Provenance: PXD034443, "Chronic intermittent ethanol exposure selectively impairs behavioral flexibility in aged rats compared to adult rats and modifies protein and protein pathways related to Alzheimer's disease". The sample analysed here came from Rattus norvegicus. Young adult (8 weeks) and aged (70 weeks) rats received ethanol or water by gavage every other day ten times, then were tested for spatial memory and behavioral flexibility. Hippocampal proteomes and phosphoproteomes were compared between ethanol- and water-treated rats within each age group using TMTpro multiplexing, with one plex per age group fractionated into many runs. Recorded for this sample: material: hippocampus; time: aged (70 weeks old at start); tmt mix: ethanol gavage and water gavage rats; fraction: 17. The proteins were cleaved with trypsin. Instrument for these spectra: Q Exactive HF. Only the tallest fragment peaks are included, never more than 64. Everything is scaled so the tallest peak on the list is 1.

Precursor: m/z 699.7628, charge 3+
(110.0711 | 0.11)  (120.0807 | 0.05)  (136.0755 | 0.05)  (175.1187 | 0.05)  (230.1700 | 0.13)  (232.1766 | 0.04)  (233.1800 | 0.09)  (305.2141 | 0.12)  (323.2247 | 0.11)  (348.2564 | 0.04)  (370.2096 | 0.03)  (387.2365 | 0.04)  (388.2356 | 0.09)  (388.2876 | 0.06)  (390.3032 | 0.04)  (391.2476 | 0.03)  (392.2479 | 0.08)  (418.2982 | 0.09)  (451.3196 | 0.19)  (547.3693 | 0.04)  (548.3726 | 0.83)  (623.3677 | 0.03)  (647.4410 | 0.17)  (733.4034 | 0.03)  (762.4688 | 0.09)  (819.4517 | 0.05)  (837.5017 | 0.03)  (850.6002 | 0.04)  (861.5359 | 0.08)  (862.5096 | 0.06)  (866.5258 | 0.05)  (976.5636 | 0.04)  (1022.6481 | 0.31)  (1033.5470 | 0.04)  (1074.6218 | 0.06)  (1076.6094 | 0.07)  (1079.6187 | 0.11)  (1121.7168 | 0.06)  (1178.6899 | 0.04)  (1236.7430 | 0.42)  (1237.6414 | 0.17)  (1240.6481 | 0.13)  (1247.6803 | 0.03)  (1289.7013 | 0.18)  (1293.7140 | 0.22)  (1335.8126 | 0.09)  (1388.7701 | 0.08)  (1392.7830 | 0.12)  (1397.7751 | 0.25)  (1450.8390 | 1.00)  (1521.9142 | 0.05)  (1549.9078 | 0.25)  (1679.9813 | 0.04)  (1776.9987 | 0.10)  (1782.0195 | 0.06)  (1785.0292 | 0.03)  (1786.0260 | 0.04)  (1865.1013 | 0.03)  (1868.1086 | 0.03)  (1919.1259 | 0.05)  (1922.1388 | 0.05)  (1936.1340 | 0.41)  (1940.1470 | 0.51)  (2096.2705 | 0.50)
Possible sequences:
1) (+304.21)-IK(+304.21)GDVDVDVPK(+304.21)	secure, 99%
Mods: a TMTpro tag on the N-terminus, a TMTpro tag on K2 and a TMTpro tag on K11 | Monoisotopic mass: 2096.2663 Da | Error: +0.1 ppm | Share of listed intensity explained: 46% | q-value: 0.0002 | Protein: AHNAK nucleoprotein (Ahnak, A0ABK0LFP9) | Position in protein: 2219-2229 | Species: Rattus norvegicus | Neutral mass: 2096.267 Da | Residues the ladder does not order: G3-D4
Peak assignments: {"451.3196": "y1", "548.3726": "y2", "647.4410": "y3", "762.4688": "y4", "861.5359": "y5", "976.5636": "y6", "1247.6803": "y9", "1679.9813": "y10", "418.2982": "b1", "850.6002": "b2", "1022.6481": "b4", "1121.7168": "b5", "1236.7430": "b6", "1335.8126": "b7", "1450.8390": "b8", "1549.9078": "b9", "390.3032": "a1", "1521.9142": "a9", "305.2141": "whole tag"}